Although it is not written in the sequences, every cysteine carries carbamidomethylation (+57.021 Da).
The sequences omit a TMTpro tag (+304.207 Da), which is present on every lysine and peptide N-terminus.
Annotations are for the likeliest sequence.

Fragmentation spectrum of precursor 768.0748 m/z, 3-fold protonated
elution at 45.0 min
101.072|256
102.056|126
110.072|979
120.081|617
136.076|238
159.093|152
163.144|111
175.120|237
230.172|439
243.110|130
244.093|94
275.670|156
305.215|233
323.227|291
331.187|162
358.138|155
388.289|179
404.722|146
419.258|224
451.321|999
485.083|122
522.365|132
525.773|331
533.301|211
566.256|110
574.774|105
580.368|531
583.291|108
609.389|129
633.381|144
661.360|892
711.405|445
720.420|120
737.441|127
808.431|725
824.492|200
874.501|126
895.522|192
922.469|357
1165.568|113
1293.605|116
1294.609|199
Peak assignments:
451.32,y1 +K
580.37,y2 +E
711.41,y3 +M
824.49,y4 +L
895.52,y5 +A
419.26,b1 +N
533.30,b2 +N
661.36,b3 +Q
808.43,b4 +F
922.47,b5 +N
1165.57,b7 +QD
1294.61,b8 +E
243.11,internal NQ
244.09,internal QD
358.14,internal NQD
101.07,imm. Q
102.06,imm. E
120.08,imm. F
305.22,tag ion
Peptide: NNQFNQDELALMEK
ID confidence: 99%
Mods: only the fixed ones
Cleavages seen: 12 of 13
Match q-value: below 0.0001
Protein: Tumor necrosis factor alpha-induced protein 8 (Tnfaip8, Q921Z5)
Position in protein: 88-101
Species: Mus musculus

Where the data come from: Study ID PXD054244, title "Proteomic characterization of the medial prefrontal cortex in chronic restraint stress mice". Species sampled: Mus musculus. The sample: material: medial prefrontal cortex. Digestion was done with trypsin. The experiment used Orbitrap Fusion Lumos as its mass spectrometer.